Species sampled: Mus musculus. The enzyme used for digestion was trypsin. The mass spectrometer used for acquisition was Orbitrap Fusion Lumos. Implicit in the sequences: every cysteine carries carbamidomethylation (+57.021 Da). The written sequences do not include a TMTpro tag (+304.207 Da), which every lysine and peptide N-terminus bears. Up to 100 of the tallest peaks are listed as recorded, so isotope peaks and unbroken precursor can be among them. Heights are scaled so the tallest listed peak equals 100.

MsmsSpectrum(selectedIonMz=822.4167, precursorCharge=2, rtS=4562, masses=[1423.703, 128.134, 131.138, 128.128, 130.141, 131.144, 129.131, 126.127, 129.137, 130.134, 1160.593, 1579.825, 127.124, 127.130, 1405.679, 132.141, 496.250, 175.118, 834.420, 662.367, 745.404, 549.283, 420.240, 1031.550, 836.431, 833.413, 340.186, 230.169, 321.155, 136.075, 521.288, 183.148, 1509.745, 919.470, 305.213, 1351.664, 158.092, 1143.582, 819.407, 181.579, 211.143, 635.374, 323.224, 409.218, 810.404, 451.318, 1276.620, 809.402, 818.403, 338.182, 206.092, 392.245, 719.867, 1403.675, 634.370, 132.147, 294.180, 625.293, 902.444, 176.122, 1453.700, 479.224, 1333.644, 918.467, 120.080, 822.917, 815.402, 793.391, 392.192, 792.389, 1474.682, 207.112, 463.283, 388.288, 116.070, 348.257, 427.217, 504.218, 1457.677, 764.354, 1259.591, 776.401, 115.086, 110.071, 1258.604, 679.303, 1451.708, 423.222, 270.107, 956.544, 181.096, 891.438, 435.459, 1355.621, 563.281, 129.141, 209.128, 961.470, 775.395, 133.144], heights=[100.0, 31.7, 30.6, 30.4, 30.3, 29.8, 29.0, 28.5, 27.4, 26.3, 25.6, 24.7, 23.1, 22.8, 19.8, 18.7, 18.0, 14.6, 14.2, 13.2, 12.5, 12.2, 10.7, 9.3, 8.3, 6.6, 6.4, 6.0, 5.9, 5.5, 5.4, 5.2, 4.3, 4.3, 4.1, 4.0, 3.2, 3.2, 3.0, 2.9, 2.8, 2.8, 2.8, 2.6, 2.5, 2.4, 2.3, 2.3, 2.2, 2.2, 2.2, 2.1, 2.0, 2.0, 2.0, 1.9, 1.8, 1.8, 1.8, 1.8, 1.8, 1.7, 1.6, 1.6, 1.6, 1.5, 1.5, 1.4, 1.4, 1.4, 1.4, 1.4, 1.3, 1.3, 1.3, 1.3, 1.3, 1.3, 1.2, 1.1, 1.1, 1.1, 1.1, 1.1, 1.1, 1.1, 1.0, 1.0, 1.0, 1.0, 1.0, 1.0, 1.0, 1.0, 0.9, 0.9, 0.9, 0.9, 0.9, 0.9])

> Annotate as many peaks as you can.
175.118: y1 +R, 338.182: y2 +Y, 409.218: y3 +A, 496.250: y4 +S, 625.293: y5 +E, 420.240: b1 +D, 549.283: b2 +E, 662.367: b3 +L, 809.402: b4 +M(ox), 158.092: y1-17, 321.155: y2-17, 392.192: y3-17, 479.224: y4-17, 818.403: y7-17, 918.467: y8-64, 1031.550: y9-64, 1160.593: y10-64, 745.404: b4-64, 1451.708: b10-18, 392.245: a1, 521.288: a2, 634.370: a3, 340.186: int PLE, 427.217: int PLES, 136.075: imm Y, 305.213: tag ion, 126.127: reporter ion, 127.124: reporter ion, 127.130: reporter ion, 128.128: reporter ion, 128.134: reporter ion, 129.131: reporter ion, 129.137: reporter ion, 129.141: reporter ion, 130.134: reporter ion, 130.141: reporter ion, 131.138: reporter ion, 131.144: reporter ion, 132.141: reporter ion, 132.147: reporter ion, 133.144: reporter ion, 176.122: y1+i

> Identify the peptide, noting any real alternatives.
DELM(ox)PLESAYR [secure]

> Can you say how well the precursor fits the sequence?
The calculated m/z is 822.4171, so the error is -0.5 ppm.

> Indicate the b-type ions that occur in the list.
b1, b2, b3 and b4.

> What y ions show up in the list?
y1, y2, y3, y4 and y5.

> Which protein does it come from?
Cartilage-associated protein (Crtap, Q9CYD3), residues 38 to 48.